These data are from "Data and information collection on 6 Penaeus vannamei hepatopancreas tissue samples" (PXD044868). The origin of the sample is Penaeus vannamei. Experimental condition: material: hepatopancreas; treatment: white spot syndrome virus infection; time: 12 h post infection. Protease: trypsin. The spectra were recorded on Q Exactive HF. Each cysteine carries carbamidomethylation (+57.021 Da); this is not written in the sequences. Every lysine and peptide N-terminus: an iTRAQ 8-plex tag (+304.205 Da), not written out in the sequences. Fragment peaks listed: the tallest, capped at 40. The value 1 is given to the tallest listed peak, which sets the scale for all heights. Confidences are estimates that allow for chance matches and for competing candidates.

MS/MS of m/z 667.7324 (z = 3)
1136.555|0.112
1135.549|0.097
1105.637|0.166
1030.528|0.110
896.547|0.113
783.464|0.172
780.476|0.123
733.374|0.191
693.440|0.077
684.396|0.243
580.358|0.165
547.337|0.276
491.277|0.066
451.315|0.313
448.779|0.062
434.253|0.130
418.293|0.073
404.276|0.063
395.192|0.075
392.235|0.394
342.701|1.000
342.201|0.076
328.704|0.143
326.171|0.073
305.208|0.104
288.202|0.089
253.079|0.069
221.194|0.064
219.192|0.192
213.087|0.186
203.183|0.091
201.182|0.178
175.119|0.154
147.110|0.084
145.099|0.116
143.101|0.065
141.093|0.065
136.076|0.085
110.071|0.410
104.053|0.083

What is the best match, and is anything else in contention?
ELHVIPDLSLEK
Est. probability: 0.99

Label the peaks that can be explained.
  451.315 y(1)
  580.358 y(2)
  693.440 y(3)
  780.476 y(4)
  1105.637 y(7)
  434.253 b(1)
  547.337 b(2)
  684.396 b(3)
  342.701 b(3)^2
  783.464 b(4)
  392.235 b(4)^2
  896.547 b(5)
  448.779 b(5)^2
  213.087 int PD
  326.171 int IPD
  110.071 H immonium

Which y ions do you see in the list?
y1, y2, y3, y4 and y7.

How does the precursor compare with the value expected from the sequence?
Calculated m/z: 667.7329; error: -0.7 ppm.